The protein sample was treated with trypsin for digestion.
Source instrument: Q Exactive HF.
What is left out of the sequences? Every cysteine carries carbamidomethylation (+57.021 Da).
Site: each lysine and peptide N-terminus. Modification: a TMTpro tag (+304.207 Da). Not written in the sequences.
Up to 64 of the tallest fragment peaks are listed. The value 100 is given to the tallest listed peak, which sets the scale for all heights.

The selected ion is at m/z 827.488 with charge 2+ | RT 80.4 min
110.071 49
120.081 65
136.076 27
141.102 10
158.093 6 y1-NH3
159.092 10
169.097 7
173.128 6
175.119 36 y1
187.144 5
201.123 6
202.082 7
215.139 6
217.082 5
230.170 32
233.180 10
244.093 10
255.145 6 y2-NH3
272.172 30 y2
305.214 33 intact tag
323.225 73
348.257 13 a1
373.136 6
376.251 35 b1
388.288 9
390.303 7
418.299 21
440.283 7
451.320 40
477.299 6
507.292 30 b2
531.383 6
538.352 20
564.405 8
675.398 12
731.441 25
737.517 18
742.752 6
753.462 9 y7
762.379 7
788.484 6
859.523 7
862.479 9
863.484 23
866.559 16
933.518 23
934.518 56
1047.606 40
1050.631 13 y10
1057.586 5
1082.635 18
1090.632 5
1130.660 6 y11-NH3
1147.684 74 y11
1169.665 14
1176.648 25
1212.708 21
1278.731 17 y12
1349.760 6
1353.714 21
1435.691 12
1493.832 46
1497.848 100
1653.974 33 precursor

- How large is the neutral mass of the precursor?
  The value is 1652.961 Da, the product of (m/z − 1.00728) and 2.

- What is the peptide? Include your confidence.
  AMPPLSPSLIAPR
Assignment confidence: 0.99

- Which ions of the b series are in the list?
  b1 and b2.

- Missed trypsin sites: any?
  Zero.